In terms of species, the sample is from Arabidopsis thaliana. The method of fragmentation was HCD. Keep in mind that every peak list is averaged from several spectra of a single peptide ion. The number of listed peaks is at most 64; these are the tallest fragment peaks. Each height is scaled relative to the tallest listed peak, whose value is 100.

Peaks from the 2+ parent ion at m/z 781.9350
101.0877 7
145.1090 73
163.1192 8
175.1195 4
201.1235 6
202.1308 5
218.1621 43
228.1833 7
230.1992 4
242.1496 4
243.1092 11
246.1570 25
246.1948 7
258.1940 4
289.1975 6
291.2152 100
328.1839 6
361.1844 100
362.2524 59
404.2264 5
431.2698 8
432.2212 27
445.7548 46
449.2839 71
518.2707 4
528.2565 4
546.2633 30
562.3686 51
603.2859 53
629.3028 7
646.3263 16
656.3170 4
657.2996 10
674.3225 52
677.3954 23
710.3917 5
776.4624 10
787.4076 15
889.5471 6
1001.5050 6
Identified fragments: 291.2152 [y1 +K[+144.1021]]; 362.2524 [y2 +A]; 449.2839 [y3 +S]; 562.3686 [y4 +I]; 677.3954 [y5 +D]; 776.4624 [y6 +V]; 889.5471 [y7 +L]; 246.1570 [b1 +[+144.1021]-T]; 361.1844 [b2 +D]; 432.2212 [b3 +A]; 546.2633 [b4 +N]; 603.2859 [b5 +G]; 674.3225 [b6 +A]; 787.4076 [b7 +L]; 1001.5050 [b9 +VD]; 431.2698 [y3-H2O]; 528.2565 [b4-H2O]; 656.3170 [b6-H2O]; 657.2996 [b6-NH3]; 218.1621 [a1]; 404.2264 [a3]; 518.2707 [a4]; 646.3263 [a6]; 201.1235 [internal-IS]; 242.1496 [internal-GAL]; 243.1092 [internal-ANG]; 328.1839 [internal-LVD]; 145.1090 [whole tag]
Call: [+144.1021]-TDANGALVDISAK[+144.1021]
Confidence: 0.99
Close rivals: none
Matched intensity: 88%; Cleavages seen: 12 of 12; Order taken from the database: none